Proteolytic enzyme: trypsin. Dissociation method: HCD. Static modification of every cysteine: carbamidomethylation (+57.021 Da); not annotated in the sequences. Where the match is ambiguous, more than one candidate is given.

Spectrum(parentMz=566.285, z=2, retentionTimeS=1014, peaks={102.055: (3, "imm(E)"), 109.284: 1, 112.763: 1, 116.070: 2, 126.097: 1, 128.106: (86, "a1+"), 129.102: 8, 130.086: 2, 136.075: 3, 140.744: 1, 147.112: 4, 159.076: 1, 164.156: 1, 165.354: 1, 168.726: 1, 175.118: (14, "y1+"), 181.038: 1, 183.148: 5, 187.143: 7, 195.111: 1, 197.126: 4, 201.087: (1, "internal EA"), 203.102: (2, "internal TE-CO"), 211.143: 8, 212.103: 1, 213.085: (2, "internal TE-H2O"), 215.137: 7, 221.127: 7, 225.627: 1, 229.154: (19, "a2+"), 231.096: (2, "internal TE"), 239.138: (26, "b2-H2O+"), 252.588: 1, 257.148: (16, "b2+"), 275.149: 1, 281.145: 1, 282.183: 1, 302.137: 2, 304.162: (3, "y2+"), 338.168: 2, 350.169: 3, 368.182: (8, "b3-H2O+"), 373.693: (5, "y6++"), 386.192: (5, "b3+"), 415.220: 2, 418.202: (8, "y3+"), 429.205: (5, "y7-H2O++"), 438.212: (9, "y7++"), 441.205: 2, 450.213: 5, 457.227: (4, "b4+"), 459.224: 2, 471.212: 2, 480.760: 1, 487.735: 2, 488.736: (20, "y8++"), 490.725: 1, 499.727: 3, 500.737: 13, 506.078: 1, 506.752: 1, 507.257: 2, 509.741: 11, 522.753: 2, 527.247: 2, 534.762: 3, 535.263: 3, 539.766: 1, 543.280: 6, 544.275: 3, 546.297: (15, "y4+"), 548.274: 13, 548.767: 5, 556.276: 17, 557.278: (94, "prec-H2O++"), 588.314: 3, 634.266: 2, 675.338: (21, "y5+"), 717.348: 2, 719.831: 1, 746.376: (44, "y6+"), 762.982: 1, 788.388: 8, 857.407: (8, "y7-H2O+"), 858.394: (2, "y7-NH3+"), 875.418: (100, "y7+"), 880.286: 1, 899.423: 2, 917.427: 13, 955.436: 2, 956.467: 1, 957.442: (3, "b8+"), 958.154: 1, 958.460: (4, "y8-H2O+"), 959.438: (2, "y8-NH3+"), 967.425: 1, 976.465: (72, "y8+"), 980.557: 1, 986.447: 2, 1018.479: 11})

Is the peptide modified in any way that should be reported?
Yes. Present: acetylation on the N-terminus.

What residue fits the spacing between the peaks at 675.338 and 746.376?
The difference is 71.038, which corresponds to alanine (A), residue mass 71.037.

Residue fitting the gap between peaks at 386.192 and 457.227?
Gap 71.035: alanine (A), residue mass 71.037.

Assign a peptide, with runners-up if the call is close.
#1 [+42.0106]-ITEAEKNER 99%